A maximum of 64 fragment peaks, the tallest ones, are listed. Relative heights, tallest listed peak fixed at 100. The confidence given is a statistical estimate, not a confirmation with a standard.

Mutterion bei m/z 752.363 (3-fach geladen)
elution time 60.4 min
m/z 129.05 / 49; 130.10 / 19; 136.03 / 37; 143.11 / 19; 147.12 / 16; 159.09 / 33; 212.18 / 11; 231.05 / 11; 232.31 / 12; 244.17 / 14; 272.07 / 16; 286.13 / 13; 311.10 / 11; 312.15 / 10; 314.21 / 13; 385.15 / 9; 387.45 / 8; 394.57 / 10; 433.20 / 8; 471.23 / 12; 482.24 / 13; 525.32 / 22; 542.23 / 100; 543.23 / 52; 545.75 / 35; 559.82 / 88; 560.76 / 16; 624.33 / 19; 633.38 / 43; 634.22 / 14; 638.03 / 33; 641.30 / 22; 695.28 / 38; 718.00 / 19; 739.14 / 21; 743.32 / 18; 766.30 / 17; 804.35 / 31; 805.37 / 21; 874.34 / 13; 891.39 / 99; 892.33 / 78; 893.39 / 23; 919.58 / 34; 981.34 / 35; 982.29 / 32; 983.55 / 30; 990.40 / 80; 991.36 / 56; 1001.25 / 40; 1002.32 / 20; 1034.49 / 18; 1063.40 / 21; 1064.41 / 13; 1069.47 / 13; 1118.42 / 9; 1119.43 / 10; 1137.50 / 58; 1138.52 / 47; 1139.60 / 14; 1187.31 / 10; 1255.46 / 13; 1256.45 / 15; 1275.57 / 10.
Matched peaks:
y5: 542.23
y8: 891.39
b10 2+: 559.82
y9: 990.40
y10: 1137.50
y9 M+1: 991.36
y10 M+1: 1138.52
b11 2+: 633.38
Imm-Y: 136.03
b9: 981.34
y16 2+: 919.58
y11 2+: 638.03
y7: 804.35
y17 2+: 983.55
y6: 641.30
b11-H2O 2+ or y6-NH3: 624.33
y18 2+: 1034.49
b3-H2O: 272.07
y8-NH3: 874.34
b10: 1118.42
Plausible peptides:
  STTKDDDAFHFVSYVPVNGR (confidence 95%)
Chemical formula: C100H147N27O33
Calculated mass: 2254.0655 Da
Share of listed intensity explained: 50%
Cleavages seen: 10 of 19
Precursor neutral mass: 2254.067 Da
Order taken from the database: S1-T2, D5-F9, P16-R20

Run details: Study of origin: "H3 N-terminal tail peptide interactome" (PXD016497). Sample organism: Xenopus laevis. Conditions of this sample: material: egg extract; extract: biotinylated H3.3 N-terminal tail peptide pull-down, streptavidin beads. Cleaved with trypsin. The fragmentation method was HCD, and the measurements were made on Orbitrap Fusion. The fragment scans are low resolution (about ±0.5 m/z).